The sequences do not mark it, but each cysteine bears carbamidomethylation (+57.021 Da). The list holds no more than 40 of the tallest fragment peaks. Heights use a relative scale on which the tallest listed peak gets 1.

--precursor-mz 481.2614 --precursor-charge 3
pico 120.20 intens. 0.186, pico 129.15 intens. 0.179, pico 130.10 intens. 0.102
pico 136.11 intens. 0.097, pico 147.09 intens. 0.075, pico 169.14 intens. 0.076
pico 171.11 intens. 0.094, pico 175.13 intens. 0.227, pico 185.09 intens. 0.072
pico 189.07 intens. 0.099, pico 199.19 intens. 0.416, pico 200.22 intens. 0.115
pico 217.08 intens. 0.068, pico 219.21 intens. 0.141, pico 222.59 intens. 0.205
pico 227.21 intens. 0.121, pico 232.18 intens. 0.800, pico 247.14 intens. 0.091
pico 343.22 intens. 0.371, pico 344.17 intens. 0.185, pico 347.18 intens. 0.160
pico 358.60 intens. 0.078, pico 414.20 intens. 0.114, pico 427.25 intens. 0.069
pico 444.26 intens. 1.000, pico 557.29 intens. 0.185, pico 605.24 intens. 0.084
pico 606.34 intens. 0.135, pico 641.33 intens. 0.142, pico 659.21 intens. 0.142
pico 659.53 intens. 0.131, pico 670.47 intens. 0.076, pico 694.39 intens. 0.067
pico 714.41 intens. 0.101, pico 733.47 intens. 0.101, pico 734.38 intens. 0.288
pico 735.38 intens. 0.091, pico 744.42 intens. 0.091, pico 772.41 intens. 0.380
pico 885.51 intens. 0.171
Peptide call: LYHSSALLLPDGR
Certainty: 99%
Modified residues: none; Molecular formula: C65H104N18O19; Calculated mass: 1440.7725 Da; Matched intensity: 51%; Organism: Prymnesium parvum; Order not fixed by the main ion series: L1-H3, S4-A6
Labelled peaks:
136.11  Y immonium
175.13  y1
222.59  y4++
232.18  y2
347.18  y3
414.20  b3
427.25  y4-NH3
444.26  y4
557.29  y5
641.33  b6-H2O
659.21  b6
670.47  y6
772.41  b7
885.51  b8

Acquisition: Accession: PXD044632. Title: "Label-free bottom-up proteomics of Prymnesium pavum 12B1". Material from Prymnesium parvum was analysed. Recorded for this sample: strain: 12B1; material: lyophilized cell pellet; extract: tryptic peptides (urea/SDS lysate). The sample was digested using trypsin. Measured on Orbitrap Fusion (HCD). Fragment m/z values are accurate only to about 0.5.